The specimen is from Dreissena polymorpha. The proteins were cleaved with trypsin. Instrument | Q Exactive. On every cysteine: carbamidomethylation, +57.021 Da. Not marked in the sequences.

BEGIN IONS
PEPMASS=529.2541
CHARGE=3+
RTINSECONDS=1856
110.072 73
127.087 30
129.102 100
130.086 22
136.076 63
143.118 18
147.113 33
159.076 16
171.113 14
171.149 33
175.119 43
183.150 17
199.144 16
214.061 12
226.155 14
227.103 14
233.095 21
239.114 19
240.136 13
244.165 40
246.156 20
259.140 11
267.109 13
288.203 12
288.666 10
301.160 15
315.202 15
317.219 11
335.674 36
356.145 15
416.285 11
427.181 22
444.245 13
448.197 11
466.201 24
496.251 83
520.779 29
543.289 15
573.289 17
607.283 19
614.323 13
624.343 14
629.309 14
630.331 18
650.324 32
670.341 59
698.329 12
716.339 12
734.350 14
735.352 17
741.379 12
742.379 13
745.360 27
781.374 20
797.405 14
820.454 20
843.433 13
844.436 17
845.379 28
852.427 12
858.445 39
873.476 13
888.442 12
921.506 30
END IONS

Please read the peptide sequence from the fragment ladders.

For precursor m/z 529.2541 and charge 3+: neutral mass 1584.740 Da.

Reading the y ions from the C-terminus, with water plus a proton (19.018) as the start:
y1 147.113: +128.095 = K
y2 244.165: +97.052 = P
y3 315.202: +71.037 = A
y4 444.245: +129.043 = E
y5 573.289: +129.044 = E
y6 670.341: +97.052 = P
y7 741.379: +71.038 = A
Going from the last y ion to the whole peptide (MH+): 844.37 = an unread stretch

For the b series, read from the N-terminus and start from a proton (1.007):
b 629.309: +628.302 = an unread stretch
b 716.339: +87.030 = S
b 845.379: +129.040 = E

Result: <gap 628.302>SEAPEEAPK, incomplete where a mass is shown.

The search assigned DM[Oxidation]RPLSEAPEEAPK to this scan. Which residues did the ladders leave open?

628.302 Da is DM[Oxidation]RPL, whose residues add up to 628.300.
The whole peptide comes to 1584.745 Da, against 1584.740 measured.

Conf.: 0.99
Fragment annotation: 129.102 [y1-H2O] | 130.086 [y1-NH3] | 147.113 [y1] | 226.155 [y2-H2O] | 244.165 [y2] | 315.202 [y3] | 335.674 [y6++] | 356.145 [int PEE] | 427.181 [int EAPE] | 444.245 [y4] | 573.289 [y5] | 629.309 [b5] | 670.341 [y6] | 698.329 [b6-H2O] | 716.339 [b6] | 741.379 [y7] | 845.379 [b7]